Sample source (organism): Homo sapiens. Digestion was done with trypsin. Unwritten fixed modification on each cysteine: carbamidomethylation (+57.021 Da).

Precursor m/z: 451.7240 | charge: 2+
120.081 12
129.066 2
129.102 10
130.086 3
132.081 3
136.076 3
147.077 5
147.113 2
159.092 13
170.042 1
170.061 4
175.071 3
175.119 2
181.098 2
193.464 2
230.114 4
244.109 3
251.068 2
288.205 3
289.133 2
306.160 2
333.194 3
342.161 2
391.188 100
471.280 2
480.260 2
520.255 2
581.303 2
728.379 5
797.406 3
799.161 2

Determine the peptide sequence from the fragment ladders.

The precursor m/z of 451.7240 at charge 2+ translates to a neutral mass of 901.433 Da.

y series read C-terminus first; origin at water plus a proton (19.018):
y1 147.113: +128.095 = K
y2 333.194: +186.081 = W
y3 480.260: +147.066 = F
y4 581.303: +101.043 = T
y5 728.379: +147.076 = F
MH+ minus the last y ion: 174.06 = perhaps S + S

These steps get as far as [174.06]FTFWK, leaving the gaps open.

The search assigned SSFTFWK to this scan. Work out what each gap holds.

174.06 Da is SS, whose residues add up to 174.064.
Calculated mass 901.433 Da; observed 901.433 Da.

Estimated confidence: 0.99
Assigned peaks:
immonium F	120.081
y1-18	129.102
y1-17	130.086
a2	147.077
y1	147.113
immonium W	159.092
b2	175.071
y2	333.194
y3	480.260
y4	581.303
y5	728.379
y6-18	797.406